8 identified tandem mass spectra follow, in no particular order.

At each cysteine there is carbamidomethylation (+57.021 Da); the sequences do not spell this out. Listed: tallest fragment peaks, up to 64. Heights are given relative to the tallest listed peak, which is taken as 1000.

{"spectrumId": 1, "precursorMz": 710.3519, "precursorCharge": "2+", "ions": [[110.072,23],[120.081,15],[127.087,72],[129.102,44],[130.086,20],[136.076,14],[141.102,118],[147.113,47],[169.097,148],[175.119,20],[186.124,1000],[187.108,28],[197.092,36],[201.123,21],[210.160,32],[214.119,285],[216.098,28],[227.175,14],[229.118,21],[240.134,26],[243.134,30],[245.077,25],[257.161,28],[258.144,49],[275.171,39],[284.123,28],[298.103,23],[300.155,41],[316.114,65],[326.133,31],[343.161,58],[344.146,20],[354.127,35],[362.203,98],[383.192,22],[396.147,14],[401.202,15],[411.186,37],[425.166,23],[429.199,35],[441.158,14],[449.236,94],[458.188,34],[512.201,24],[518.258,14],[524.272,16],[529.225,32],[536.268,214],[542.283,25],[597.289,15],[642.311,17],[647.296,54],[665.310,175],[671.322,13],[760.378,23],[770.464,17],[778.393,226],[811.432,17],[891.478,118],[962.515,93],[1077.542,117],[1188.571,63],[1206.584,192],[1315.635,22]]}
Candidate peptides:
1) NVEDALLESSSQK	almost certain, 99%
Chemical formula: C58H98N16O25
Theoretical neutral mass: 1418.6889 Da
Bond coverage: 11 of 12
Organism: Spodoptera frugiperda
What each peak is: {"186.124": "a2", "214.119": "b2", "778.393": "y7", "536.268": "y5", "1206.584": "y11", "665.310": "y6", "891.478": "y8", "1077.542": "y10", "362.203": "y3", "449.236": "y4", "962.515": "y9", "316.114": "internal EDA", "1188.571": "y11-H2O", "343.161": "b3", "647.296": "y6-H2O", "258.144": "y2-NH3", "147.113": "y1", "129.102": "y1-H2O", "300.155": "internal DAL", "275.171": "y2", "197.092": "b2-NH3", "429.199": "internal EDAL", "458.188": "b4", "529.225": "b5", "326.133": "b3-NH3", "243.134": "internal LE", "216.098": "internal SQ", "257.161": "y2-H2O", "245.077": "internal ED", "512.201": "b5-NH3", "298.103": "internal EDA-H2O", "760.378": "y7-H2O", "201.123": "internal VE-CO", "229.118": "internal VE", "344.146": "internal VED", "130.086": "y1-NH3", "642.311": "b6", "518.258": "y5-H2O", "441.158": "b4-NH3", "227.175": "internal LL"}

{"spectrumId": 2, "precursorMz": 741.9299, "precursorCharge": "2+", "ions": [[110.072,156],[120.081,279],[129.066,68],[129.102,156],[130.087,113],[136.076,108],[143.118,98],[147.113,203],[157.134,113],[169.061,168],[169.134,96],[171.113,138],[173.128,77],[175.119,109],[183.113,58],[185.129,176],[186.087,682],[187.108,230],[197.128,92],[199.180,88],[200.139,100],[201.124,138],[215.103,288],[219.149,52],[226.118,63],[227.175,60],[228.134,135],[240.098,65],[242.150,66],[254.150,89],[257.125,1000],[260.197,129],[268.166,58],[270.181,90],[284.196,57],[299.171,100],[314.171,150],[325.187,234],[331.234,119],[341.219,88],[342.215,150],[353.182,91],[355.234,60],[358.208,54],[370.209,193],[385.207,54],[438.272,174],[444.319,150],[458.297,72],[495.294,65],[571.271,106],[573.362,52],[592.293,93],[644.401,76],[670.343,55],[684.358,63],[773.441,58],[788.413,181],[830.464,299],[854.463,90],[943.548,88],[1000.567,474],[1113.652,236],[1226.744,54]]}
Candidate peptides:
1) GQALLGLGEAELAIK	almost certain, 99%
Chemical formula: C66H115N17O21
Theoretical neutral mass: 1481.8453 Da
Bond coverage: 13 of 14
Organism: Spodoptera frugiperda
What each peak is: {"257.125": "b3", "186.087": "b2", "1000.567": "y10", "830.464": "y8", "1113.652": "y11", "147.113": "y1", "370.209": "b4", "185.129": "internal AL", "169.061": "b2-NH3", "129.102": "y1-H2O", "444.319": "y4", "342.215": "a4", "314.171": "internal AEL", "171.113": "internal LG", "228.134": "internal GLG", "260.197": "y2", "331.234": "y3", "130.087": "y1-NH3", "157.134": "internal AL-CO", "143.118": "internal LG-CO", "353.182": "b4-NH3", "199.180": "internal LL-CO", "943.548": "y9", "341.219": "internal LGLG", "644.401": "y6", "240.098": "b3-NH3", "355.234": "internal ALLG", "227.175": "internal LL", "773.441": "y7", "284.196": "internal LLG", "1226.744": "y12", "385.207": "internal AELA", "573.362": "y5"}

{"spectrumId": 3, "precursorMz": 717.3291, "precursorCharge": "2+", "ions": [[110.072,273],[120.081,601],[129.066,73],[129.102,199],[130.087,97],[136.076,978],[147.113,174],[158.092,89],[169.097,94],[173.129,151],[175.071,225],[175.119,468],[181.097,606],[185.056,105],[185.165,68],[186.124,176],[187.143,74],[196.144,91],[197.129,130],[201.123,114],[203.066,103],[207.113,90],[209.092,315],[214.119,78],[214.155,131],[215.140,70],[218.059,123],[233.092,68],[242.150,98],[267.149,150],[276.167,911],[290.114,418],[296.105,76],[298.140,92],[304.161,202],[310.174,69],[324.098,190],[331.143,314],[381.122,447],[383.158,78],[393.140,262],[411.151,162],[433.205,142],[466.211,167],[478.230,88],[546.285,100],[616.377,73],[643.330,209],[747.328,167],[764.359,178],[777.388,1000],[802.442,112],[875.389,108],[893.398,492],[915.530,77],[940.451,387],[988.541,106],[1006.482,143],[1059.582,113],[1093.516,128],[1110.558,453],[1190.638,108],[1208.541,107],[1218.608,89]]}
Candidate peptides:
1) YCGLYPAFADTR	almost certain, 99%
Chemical formula: C65H92N16O19S
Theoretical neutral mass: 1432.6445 Da
Bond coverage: 6 of 11
What each peak is: {"777.388": "y7", "136.076": "Y immonium", "276.167": "y2", "120.081": "F immonium", "175.119": "y1", "1110.558": "y10", "381.122": "b3", "940.451": "y8", "331.143": "internal CGL", "324.098": "b2", "218.059": "internal CG", "169.097": "internal PA", "158.092": "y1-NH3", "296.105": "a2"}

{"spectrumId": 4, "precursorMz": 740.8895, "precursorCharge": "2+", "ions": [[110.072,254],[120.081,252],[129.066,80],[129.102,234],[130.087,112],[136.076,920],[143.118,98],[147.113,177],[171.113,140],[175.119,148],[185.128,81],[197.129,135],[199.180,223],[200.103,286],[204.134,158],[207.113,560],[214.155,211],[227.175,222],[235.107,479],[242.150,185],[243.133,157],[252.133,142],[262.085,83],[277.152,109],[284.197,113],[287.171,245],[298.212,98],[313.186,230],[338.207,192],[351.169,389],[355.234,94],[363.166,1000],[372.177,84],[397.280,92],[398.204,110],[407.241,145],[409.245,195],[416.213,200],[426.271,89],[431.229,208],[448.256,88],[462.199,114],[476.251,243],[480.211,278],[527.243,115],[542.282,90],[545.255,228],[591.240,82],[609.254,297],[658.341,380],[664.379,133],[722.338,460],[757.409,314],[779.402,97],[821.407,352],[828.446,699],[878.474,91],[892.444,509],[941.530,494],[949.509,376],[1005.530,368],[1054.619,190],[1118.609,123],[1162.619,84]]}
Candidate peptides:
1) YAQLLAVIEEM[Oxidation]GK	almost certain, 99%
Chemical formula: C66H109N15O21S
Theoretical neutral mass: 1479.7643 Da
Bond coverage: 11 of 12
Organism: Spodoptera frugiperda
What each peak is: {"363.166": "b3", "136.076": "Y immonium", "828.446": "y8-CH4SO", "207.113": "a2", "892.444": "y8", "941.530": "y9-CH4SO", "235.107": "b2", "722.338": "y6", "351.169": "y3", "658.341": "y6-CH4SO", "1005.530": "y9", "821.407": "y7", "757.409": "y7-CH4SO", "609.254": "y5", "200.103": "internal AQ", "480.211": "y4", "287.171": "y3-CH4SO", "476.251": "b4", "129.102": "y1-H2O", "313.186": "internal AQL", "545.255": "y5-CH4SO", "199.180": "internal LL-CO", "227.175": "internal LL", "214.155": "internal QL-CO", "416.213": "y4-CH4SO", "1054.619": "y10-CH4SO", "242.150": "internal QL", "147.113": "y1", "204.134": "y2", "243.133": "internal IE", "171.113": "internal AV", "1118.609": "y10", "462.199": "y4-H2O", "284.197": "internal LAV", "130.087": "y1-NH3", "143.118": "internal AV-CO", "298.212": "internal LLA", "355.234": "internal QLL", "397.280": "internal LLAV", "426.271": "internal AQLL", "448.256": "a4", "372.177": "internal IEE", "591.240": "y5-H2O", "185.128": "internal LA"}

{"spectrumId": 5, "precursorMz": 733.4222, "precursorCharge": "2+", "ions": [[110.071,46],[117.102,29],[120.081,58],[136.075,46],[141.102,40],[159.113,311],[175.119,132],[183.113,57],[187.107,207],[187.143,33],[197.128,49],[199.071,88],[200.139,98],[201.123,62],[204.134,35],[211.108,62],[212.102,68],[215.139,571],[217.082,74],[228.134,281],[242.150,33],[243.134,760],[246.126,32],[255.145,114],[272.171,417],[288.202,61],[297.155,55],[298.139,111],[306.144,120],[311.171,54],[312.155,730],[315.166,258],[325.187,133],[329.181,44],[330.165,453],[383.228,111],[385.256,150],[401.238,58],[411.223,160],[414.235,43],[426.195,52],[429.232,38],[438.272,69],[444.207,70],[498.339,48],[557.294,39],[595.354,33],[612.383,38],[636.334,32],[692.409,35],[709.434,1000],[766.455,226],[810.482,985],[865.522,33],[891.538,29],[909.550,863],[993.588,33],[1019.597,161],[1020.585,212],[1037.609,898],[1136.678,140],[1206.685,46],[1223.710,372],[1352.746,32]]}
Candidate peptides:
1) IESVQVTPNLLPR	almost certain, 99%
Chemical formula: C65H112N18O20
Theoretical neutral mass: 1464.8300 Da
Bond coverage: 12 of 12
Organism: Spodoptera frugiperda
What each peak is: {"709.434": "y6", "810.482": "y7", "1037.609": "y9", "909.550": "y8", "243.134": "b2", "312.155": "b3-H2O", "215.139": "a2", "330.165": "b3", "272.171": "y2", "1223.710": "y11", "159.113": "internal SV-CO", "228.134": "internal VQ", "315.166": "internal SVQ", "1020.585": "y9-NH3", "187.107": "internal SV", "1019.597": "y9-H2O", "411.223": "b4-H2O", "385.256": "y3", "1136.678": "y10", "325.187": "internal PNL", "175.119": "y1", "255.145": "y2-NH3", "200.139": "internal VQ-CO", "199.071": "internal ES-H2O", "217.082": "internal ES", "444.207": "internal ESVQ", "438.272": "internal PNLL", "212.102": "internal PN", "201.123": "internal VT", "401.238": "a4", "183.113": "internal VT-H2O", "297.155": "internal SVQ-H2O", "311.171": "internal QVT-H2O", "498.339": "y4", "1206.685": "y11-NH3", "329.181": "internal QVT", "414.235": "internal SVQV", "557.294": "b5", "429.232": "b4", "612.383": "y5", "692.409": "y6-NH3", "595.354": "y5-NH3", "1352.746": "y12", "891.538": "y8-H2O"}

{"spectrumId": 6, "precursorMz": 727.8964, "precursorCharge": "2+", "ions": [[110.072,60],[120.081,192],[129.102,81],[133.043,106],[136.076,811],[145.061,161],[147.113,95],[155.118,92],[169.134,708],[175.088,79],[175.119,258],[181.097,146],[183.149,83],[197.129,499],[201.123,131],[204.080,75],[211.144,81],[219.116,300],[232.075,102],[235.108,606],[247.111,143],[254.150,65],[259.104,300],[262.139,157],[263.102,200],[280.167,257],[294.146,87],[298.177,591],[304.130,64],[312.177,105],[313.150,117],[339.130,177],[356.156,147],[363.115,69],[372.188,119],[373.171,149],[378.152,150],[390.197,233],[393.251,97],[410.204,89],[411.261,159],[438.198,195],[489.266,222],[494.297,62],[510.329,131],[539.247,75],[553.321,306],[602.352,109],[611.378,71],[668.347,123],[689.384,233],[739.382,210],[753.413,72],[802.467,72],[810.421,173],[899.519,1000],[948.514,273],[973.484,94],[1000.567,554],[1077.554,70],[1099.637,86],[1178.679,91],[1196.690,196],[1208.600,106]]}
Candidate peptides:
1) SGNPVTPLSLVQDK	almost certain, 99%
Chemical formula: C63H107N17O22
Theoretical neutral mass: 1453.7777 Da
Bond coverage: 12 of 13
What each peak is: {"899.519": "y8", "298.177": "internal PVT", "1000.567": "y9", "259.104": "b3", "948.514": "b10-H2O", "280.167": "internal PVT-H2O", "689.384": "y6", "390.197": "y3", "489.266": "y4", "1196.690": "y11", "438.198": "b5-NH3", "339.130": "b4-NH3", "145.061": "b2", "411.261": "internal VTPL", "262.139": "y2", "373.171": "y3-NH3", "356.156": "b4", "510.329": "internal PLSLV", "372.188": "y3-H2O", "602.352": "y5", "147.113": "y1", "1178.679": "y11-H2O", "1099.637": "y10", "129.102": "y1-H2O", "539.247": "b6-NH3", "802.467": "y7"}

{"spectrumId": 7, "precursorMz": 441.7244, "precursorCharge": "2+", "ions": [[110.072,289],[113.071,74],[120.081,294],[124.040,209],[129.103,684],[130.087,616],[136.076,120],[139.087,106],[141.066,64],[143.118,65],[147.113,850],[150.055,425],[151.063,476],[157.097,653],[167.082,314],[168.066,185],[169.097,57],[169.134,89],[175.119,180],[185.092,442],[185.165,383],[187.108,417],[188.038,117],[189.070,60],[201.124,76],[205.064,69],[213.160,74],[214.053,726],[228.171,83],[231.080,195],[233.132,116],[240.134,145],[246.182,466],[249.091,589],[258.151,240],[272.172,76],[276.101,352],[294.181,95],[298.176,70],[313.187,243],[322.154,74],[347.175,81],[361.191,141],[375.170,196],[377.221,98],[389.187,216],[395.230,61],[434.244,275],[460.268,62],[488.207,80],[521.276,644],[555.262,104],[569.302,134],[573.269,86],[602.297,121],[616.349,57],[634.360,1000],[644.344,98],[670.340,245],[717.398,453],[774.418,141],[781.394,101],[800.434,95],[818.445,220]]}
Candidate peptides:
1) TM[Oxidation]LSGMVK	almost certain, 99%
Chemical formula: C36H67N9O12S2
Theoretical neutral mass: 881.4351 Da
Bond coverage: 7 of 7
What each peak is: {"634.360": "y6", "147.113": "y1", "129.103": "y1-H2O", "521.276": "y5", "130.087": "y1-NH3", "249.091": "b2", "246.182": "y2", "717.398": "y7-CH4SO", "185.092": "b2-CH4SO", "276.101": "internal SGM", "434.244": "y4", "389.187": "internal LSGM", "375.170": "internal SGMV", "231.080": "b2-H2O", "781.394": "y7", "377.221": "y3", "573.269": "b6-CH4SO", "228.171": "y2-H2O", "298.176": "b3-CH4SO", "616.349": "y6-H2O"}

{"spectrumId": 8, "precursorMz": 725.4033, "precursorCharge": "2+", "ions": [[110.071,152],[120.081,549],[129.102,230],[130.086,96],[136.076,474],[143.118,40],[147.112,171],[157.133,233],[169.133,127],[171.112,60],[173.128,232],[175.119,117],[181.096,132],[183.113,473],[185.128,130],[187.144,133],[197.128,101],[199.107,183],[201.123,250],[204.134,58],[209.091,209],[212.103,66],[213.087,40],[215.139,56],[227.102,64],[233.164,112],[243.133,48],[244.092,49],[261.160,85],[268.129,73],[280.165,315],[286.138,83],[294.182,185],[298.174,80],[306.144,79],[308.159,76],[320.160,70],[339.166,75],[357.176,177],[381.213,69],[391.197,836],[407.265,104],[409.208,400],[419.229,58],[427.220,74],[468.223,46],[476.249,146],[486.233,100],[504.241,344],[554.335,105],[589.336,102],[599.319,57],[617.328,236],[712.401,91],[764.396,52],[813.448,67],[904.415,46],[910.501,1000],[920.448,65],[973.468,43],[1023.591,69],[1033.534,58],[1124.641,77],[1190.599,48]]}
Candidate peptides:
1) EPVTIPTSAFIFK	almost certain, 99%
Chemical formula: C70H108N14O19
Theoretical neutral mass: 1448.7915 Da
Bond coverage: 10 of 12
What each peak is: {"910.501": "y8", "120.081": "F immonium", "409.208": "b4-H2O", "617.328": "internal PTSAFI", "129.102": "y1-H2O", "209.091": "b2-H2O", "294.182": "y2", "199.107": "a2", "357.176": "internal PTSA", "147.112": "y1", "554.335": "y4", "407.265": "y3", "130.086": "y1-NH3", "712.401": "y6", "286.138": "internal PTS", "298.174": "a3", "306.144": "internal SAF", "1124.641": "y10", "308.159": "b3-H2O", "427.220": "b4", "268.129": "internal PTS-H2O", "1023.591": "y9", "813.448": "y7", "227.102": "b2", "419.229": "internal SAFI"}

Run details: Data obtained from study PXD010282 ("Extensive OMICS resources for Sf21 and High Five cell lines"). Organisms in this study: Spodoptera frugiperda and Trichoplusia ni. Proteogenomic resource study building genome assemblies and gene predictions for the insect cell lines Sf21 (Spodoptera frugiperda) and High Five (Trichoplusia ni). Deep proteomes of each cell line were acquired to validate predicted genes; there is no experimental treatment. The digesting enzyme was trypsin. Where isotope peaks gave a fragment's charge, it was converted to its singly charged m/z.